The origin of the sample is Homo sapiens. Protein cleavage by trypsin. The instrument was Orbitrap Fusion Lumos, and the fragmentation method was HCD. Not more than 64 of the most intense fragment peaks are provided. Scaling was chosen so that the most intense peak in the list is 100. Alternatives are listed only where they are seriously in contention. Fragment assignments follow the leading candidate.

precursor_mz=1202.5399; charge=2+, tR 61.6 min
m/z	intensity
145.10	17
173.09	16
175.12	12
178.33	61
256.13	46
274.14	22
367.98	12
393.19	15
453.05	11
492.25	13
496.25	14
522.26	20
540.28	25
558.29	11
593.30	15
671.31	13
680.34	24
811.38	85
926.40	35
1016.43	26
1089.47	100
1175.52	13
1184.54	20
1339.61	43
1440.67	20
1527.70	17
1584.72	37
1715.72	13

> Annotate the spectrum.
175.12 y1
393.19 y3
492.25 y4
593.30 y5
680.34 y6
811.38 y7
926.40 y8
1089.47 y9
1339.61 y11
1440.67 y12
1527.70 y13
1584.72 y14
1715.72 y15
1016.43 y19^2+
173.09 b2
274.14 b3
558.29 b7
256.13 b3-H2O
540.28 b7-H2O
671.31 b8-H2O
1184.54 b13-H2O
145.10 a2

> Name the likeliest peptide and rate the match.
  TATVGGAMMGSTHIYDMSTVMSR: firm

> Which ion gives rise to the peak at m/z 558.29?
m/z 558.29 is due to b7, that is, the first 7 residues (TATVGGA), charge 1+.

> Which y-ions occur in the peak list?
y1, y3, y4, y5, y6, y7, y8, y9, y11, y12, y13, y14, y15 and y19.

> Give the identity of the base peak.
The peak at m/z 1089.47 is assigned to y9, which represents the last 9 residues (YDMSTVMSR), charge 1+.

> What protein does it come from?
Splicing factor 3B subunit 2 (SF3B2, Q13435), residues 792 to 814.